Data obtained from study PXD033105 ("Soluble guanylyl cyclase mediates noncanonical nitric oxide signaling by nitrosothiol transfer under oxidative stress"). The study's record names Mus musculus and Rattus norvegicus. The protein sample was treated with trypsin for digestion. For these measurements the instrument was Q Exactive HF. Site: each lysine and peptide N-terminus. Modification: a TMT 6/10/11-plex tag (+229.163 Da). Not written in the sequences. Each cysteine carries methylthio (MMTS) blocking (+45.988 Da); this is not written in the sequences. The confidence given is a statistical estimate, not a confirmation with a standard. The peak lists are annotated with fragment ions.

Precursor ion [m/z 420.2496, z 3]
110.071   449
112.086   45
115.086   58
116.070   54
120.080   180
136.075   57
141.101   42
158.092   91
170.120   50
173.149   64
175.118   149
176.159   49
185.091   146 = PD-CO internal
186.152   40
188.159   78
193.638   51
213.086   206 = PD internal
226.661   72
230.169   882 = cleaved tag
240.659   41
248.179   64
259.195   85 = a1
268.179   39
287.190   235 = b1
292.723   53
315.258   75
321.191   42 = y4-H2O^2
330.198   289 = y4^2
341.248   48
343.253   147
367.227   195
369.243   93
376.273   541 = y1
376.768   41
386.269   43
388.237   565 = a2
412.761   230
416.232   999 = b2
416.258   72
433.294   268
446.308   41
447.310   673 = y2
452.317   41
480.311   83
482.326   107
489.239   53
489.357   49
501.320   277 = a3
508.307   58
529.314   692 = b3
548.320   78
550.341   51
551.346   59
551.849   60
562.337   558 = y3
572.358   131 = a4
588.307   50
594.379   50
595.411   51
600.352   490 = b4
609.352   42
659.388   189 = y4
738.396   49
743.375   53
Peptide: GELAPDAK
Probability: 0.99
Elemental formula: C50[13C]8H97N11[15N]2O17
Calculated monoisotopic mass: 1257.7334 Da
Matched intensity: 64%
Bonds covered: 7 of 7
Protein match: Galectin-1 (Lgals1, P11762)
Position in protein: 22-29
Organism: Rattus norvegicus
Neutral mass: 1257.727 Da
Order taken from the database: none